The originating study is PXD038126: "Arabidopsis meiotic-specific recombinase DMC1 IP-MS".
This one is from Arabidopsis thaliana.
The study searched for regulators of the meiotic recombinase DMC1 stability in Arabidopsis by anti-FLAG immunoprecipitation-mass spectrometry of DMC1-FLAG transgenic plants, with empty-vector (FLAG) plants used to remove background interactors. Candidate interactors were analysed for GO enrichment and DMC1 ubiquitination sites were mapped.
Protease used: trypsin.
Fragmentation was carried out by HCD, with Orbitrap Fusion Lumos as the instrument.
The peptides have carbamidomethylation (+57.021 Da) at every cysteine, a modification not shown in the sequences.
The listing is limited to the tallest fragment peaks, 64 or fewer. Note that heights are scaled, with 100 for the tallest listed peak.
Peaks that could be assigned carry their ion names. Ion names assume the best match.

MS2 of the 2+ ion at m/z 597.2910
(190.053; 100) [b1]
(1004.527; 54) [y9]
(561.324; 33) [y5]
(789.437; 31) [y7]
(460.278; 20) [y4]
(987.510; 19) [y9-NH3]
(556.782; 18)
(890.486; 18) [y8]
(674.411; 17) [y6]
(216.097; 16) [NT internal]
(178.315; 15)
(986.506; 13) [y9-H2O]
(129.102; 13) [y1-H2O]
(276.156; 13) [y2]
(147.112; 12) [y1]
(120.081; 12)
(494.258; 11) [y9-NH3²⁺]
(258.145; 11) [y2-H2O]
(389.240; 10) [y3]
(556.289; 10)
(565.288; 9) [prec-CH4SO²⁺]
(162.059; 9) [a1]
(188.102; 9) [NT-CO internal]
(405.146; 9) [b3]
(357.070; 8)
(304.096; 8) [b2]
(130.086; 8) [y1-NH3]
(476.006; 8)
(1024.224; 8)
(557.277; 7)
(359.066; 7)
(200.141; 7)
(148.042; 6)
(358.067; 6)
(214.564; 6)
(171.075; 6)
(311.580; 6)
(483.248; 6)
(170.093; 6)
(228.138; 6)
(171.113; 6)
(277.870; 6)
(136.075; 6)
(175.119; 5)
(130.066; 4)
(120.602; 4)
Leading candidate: (+42.01)-M(+15.99)NTDITALEK
Certainty: near certain, 99%
PTMs: acetylation on the N-terminus and oxidation on M1 | Elemental formula: C49H84N12O20S | Theoretical neutral mass: 1192.5646 Da | Matched intensity: 71% | Bond coverage: 9 of 9 | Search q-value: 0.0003 | Order not shown by the fragments: none